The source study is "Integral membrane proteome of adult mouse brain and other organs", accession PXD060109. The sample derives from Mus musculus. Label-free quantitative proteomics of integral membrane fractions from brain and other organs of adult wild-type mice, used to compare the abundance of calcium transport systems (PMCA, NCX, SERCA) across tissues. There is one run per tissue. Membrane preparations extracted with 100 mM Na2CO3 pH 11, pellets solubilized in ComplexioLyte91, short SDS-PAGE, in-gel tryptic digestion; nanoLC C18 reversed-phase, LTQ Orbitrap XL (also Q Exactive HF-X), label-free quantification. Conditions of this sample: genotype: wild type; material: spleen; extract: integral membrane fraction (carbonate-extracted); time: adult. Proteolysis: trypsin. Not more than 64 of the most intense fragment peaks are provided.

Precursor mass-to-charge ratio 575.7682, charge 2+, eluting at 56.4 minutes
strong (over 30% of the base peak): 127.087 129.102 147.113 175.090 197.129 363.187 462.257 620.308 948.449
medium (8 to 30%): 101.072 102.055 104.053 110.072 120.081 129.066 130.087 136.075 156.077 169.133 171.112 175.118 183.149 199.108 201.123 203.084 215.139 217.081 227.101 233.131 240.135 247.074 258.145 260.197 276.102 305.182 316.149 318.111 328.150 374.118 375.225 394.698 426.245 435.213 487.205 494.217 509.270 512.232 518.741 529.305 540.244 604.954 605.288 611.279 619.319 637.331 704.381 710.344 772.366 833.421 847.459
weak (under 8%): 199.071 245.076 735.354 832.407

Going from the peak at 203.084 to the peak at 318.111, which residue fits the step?
gap=115.027; residue=aspartate (D); residue mass=115.027

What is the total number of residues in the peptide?
It has 10 residues.

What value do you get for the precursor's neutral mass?
1149.522 Da, from (m/z − 1.00728) × 2.

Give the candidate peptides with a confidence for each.
* AMDEEIVSEK - 0.99

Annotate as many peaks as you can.
102.055 -> imm E | 104.053 -> imm M | 129.102 -> y1-H2O | 130.087 -> y1-NH3 | 147.113 -> y1 | 175.090 -> a2 | 203.084 -> b2 | 258.145 -> y2-H2O | 316.149 -> VSE internal | 318.111 -> b3 | 363.187 -> y3 | 374.118 -> DEE internal | 462.257 -> y4 | 487.205 -> DEEI internal | 540.244 -> y9 2+ | 704.381 -> y6 | 833.421 -> y7 | 948.449 -> y8

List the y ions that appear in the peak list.
y1, y3, y4, y6, y7, y8 and y9.

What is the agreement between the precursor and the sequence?
With a calculated m/z of 575.7685, the error comes to -0.4 ppm.

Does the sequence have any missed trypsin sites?
None present.

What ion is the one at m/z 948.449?
You are looking at y8 at m/z 948.449, which corresponds to the last 8 residues (DEEIVSEK), charge 1+.